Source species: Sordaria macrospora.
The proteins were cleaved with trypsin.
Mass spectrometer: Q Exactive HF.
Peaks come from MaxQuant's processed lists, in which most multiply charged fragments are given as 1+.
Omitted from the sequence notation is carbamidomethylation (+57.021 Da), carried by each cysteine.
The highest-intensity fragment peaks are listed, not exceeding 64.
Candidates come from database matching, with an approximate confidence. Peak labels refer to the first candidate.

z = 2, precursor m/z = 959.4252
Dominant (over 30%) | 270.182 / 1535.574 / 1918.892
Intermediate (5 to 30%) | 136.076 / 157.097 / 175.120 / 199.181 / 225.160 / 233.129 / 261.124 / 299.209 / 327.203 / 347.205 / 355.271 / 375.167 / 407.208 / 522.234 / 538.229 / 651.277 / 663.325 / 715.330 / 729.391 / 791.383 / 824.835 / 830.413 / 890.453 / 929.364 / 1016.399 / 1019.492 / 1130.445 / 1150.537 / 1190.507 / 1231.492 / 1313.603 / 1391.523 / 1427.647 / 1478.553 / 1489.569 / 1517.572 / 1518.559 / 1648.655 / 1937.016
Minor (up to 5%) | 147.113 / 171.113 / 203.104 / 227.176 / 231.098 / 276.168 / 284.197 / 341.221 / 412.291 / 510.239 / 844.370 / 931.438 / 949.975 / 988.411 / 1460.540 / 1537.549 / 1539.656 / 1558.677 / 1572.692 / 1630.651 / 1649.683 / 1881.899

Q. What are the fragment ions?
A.
ion	m/z
y1	175.120
y5	663.325
y6	791.383
y7	890.453
y8	1019.492
y9	1150.537
y10	1313.603
y11	1427.647
b2	231.098
y12-H2O	1572.692
a2	203.104
immonium Y	136.076

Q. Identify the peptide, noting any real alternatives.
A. TEPYNYMEVQSCIQR (secure)

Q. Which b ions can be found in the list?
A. b2.

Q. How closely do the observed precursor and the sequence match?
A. The error is -2.0 ppm relative to the theoretical m/z of 959.4271.

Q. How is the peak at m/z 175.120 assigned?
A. The ion y1 accounts for m/z 175.120: the last residue (R), charge 1+.